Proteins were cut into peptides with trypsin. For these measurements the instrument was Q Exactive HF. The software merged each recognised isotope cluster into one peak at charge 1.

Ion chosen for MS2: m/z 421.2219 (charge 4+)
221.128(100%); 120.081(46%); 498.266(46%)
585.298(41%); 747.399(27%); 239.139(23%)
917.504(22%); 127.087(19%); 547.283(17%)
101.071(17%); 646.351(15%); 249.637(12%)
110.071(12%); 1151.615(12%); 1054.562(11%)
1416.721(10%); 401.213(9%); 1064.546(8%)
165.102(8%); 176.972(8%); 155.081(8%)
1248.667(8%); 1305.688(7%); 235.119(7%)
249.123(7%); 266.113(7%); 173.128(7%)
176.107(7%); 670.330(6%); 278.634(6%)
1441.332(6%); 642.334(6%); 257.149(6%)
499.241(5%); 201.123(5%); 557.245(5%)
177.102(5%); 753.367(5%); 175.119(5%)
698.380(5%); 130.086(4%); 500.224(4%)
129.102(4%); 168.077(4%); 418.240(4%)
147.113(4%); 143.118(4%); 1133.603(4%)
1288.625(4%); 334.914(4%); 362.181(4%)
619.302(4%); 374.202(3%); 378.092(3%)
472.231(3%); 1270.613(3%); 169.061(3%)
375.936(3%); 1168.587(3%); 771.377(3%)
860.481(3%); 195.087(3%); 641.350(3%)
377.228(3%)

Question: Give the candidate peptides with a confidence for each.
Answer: TFQGPPHGITVERDK
Probability: 0.99

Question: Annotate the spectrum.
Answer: 147.11 y1+ | 418.24 y3+ | 547.28 y4+ | 646.35 y5+ | 747.40 y6+ | 374.20 y6++ | 860.48 y7+ | 917.50 y8+ | 1054.56 y9+ | 1151.62 y10+ | 1248.67 y11+ | 1305.69 y12+ | 249.12 b2+ | 129.10 y1-H2O+ | 130.09 y1-NH3+ | 401.21 y3-NH3+ | 1133.60 y10-H2O+ | 1416.72 y13-NH3+ | 221.13 a2+ | 127.09 internal-GP-CO | 155.08 internal-GP | 173.13 internal-TV-CO | 195.09 internal-HG | 201.12 internal-TV | 235.12 internal-PH | 101.07 immonium Q | 110.07 immonium H | 120.08 immonium F

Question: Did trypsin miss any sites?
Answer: Total missed: 1 (after R13).

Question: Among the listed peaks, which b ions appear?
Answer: b2.

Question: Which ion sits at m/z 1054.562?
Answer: Peak m/z 1054.562 -> y9+: the last 9 residues (HGITVERDK), charge 1+.

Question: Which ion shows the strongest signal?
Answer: The identity of the m/z 221.128 peak is a2+: the first 2 residues (TF), charge 1+, minus CO.